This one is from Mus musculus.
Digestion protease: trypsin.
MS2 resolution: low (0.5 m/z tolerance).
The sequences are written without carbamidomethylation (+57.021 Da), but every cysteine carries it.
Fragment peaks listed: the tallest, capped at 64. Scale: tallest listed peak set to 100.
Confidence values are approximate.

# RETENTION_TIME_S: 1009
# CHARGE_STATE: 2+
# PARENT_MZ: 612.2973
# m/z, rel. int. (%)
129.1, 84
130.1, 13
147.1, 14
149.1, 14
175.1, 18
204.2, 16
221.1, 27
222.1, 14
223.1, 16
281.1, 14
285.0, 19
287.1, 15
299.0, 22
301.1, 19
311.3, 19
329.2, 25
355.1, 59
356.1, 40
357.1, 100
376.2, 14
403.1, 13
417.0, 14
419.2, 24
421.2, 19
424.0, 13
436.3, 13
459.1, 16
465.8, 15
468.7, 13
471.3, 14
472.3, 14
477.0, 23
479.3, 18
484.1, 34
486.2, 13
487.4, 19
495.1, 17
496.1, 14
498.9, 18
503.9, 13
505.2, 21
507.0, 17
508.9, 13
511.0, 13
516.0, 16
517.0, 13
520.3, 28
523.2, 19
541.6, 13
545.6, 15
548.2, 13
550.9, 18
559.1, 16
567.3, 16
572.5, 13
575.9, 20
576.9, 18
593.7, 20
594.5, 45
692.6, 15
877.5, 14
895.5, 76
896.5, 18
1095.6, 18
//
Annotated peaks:
mz,ion
147.1,y1+ +K
204.2,y2+ +G
419.2,y4+ +SQ
520.3,y5+ +T
895.5,y8+ +PYD
1095.6,y10+ +AE
329.2,b3+ +KAE
129.1,y1-H2O+
311.3,b3-H2O+
301.1,a3+
896.5,y8+ M+1
Peptide call: KAEPYDTSQGK [98%]
Elemental formula: C52H82N14O20
Calculated monoisotopic mass: 1222.5830 Da
Bonds covered: 6 of 10
Protein: Serine/threonine-protein kinase tousled-like 2 (Tlk2, O55047)
Residues: 66-76
Species: Mus musculus
Measured neutral mass: 1222.580 Da
Residues the ladder does not order: A2-E3, P4-D6, S8-Q9